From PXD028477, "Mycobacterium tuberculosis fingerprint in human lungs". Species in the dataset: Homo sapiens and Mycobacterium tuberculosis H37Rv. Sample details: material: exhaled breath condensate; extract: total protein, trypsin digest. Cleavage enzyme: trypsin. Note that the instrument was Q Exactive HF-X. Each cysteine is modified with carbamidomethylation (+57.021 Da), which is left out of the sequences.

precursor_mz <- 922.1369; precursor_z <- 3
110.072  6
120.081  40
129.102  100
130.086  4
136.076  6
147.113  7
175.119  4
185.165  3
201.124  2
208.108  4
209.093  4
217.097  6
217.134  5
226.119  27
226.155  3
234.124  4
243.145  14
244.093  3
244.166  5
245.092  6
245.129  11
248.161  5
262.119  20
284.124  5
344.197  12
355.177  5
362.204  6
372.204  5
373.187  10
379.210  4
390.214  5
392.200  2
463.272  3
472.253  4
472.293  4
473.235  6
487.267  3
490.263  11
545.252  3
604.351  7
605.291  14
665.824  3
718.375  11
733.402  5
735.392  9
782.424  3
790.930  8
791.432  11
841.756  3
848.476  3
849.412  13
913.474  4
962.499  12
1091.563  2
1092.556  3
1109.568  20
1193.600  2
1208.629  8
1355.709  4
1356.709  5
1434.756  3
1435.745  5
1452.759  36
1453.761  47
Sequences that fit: unassigned